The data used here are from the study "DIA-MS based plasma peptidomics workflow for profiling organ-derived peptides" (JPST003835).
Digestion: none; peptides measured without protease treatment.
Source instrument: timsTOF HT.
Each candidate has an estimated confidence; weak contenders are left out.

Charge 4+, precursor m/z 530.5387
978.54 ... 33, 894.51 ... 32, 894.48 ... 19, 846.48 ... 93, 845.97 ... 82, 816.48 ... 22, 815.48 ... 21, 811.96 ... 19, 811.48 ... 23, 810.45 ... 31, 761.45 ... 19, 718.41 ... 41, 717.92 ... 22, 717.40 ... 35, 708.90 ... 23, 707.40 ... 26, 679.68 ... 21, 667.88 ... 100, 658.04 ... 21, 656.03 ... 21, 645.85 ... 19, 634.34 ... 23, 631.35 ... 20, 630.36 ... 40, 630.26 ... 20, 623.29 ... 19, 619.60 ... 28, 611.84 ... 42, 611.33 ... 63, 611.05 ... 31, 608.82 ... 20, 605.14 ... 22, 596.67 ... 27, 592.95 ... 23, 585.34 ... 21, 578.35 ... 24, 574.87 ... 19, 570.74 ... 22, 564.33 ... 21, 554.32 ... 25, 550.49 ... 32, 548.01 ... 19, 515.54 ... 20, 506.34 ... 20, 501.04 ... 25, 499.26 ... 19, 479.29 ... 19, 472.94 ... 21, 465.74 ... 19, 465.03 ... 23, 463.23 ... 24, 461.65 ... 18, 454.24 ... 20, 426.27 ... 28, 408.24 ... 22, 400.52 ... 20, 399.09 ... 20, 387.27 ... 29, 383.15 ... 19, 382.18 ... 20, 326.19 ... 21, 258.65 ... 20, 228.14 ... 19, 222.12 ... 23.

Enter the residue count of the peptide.
18 residues long.

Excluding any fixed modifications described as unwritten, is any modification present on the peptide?
No, none to report.

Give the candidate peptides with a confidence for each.
TVMPAWVIDKYGKNEVLR (99%)

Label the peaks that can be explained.
- y3, 387.27
- y7^2, 408.24
- internal PAWV, 454.24
- y15^3, 596.67
- y10^2, 611.33
- y5, 630.36
- y11^2, 667.88
- y12-17^2, 708.90
- y12^2, 717.40
- y13^2, 810.45
- y7, 815.48
- y7 isotope, 816.48
- y14^2, 845.97
- y14^2 isotope, 846.48
- y15^2, 894.48
- y8, 978.54

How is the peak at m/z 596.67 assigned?
m/z 596.67, ion y15^3, the last 15 residues (PAWVIDKYGKNEVLR), charge 3+.

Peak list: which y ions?
y3, y5, y7, y8, y10, y11, y12, y13, y14 and y15.